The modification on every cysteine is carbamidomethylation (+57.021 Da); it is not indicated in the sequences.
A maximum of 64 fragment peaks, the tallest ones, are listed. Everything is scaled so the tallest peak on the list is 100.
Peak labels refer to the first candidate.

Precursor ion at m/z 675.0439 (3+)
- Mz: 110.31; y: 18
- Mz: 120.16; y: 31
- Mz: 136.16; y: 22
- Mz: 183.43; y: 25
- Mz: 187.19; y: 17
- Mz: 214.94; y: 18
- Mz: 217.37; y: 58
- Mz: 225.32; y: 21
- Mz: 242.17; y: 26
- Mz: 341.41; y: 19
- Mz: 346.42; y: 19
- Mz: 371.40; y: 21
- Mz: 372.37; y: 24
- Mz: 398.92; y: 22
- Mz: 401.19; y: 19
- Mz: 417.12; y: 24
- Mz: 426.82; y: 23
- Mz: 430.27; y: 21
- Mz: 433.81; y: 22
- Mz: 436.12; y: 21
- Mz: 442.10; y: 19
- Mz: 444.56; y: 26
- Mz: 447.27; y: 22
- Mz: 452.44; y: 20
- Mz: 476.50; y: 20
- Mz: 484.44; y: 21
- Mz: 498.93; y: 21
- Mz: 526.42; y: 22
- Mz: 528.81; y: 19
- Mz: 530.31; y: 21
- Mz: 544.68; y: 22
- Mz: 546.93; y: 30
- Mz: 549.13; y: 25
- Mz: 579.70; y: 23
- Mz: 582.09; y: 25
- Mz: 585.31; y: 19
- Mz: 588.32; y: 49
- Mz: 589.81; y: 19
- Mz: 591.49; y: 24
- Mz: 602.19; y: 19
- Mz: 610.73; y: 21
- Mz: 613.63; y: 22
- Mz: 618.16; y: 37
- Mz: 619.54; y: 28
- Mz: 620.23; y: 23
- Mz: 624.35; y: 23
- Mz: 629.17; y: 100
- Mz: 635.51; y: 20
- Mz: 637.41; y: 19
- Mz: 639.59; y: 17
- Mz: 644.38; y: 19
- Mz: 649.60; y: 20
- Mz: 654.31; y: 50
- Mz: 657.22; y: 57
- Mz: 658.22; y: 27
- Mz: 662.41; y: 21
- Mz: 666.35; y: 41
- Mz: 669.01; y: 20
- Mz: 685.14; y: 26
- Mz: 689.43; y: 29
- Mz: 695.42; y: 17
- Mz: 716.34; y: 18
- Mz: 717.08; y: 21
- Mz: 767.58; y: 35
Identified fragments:
120.16  y1
217.37  y2
588.32  y6
629.17  y12 2+
242.17  b2
371.40  b3
484.44  b4
767.58  b7
654.31  b12 2+ or b6
Proposed peptide: LQELGLLPLLTDEGSARPT
Probability: 99%
PTMs: none
Precursor mass error: +5.0 ppm
Share of listed intensity explained: 24%
Protein match: Single-strand selective monofunctional uracil DNA glycosylase (Smug1, Q6P5C5)
Protein positions: 261-279
Organism: Mus musculus
Precursor neutral mass: 2022.110 Da
Stretches of unproven order: L1-Q2, G5-L7, P8-E13, G14-R17

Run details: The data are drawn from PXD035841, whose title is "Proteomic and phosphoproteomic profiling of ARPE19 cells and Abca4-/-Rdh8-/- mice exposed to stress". Species listed for the study: Homo sapiens and Mus musculus. The sample: genotype: Abca4-/-Rdh8-/- double knockout; material: retina. Enzyme: trypsin. The spectra come from Orbitrap Fusion Lumos, and fragmentation was by HCD. Fragment m/z values are accurate only to about 0.5.